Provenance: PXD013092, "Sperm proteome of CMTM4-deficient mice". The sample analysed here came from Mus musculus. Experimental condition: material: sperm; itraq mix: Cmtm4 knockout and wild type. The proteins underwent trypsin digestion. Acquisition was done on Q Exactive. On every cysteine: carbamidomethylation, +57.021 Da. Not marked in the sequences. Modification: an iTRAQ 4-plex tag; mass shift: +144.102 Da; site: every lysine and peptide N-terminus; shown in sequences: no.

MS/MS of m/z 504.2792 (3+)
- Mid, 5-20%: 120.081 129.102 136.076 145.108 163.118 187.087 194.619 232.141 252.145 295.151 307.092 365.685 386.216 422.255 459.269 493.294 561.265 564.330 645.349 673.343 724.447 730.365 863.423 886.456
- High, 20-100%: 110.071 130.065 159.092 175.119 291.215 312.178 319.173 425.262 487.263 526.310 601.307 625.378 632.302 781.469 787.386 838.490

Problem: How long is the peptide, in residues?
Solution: The peptide has 13 residues.

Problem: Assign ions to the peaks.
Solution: 110.071 = imm H, 145.108 = intact tag, 159.092 = imm W, 175.119 = y(1), 232.141 = b(1), 295.151 = y(2)-NH3, 312.178 = y(2), 319.173 = b(2), 425.262 = y(3), 459.269 = a(4), 487.263 = b(4), 526.310 = y(4), 625.378 = y(5), 645.349 = a(5), 673.343 = b(5), 724.447 = y(6), 730.365 = b(6), 781.469 = y(7), 787.386 = b(7), 838.490 = y(8), 886.456 = b(8)

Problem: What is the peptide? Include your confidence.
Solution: SSPAWGGVVTLHR, 99%

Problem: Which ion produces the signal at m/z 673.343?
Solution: The peak at m/z 673.343 is b(5): the first 5 residues (SSPAW), charge 1+.

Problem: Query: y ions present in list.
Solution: y1, y2, y3, y4, y5, y6, y7 and y8.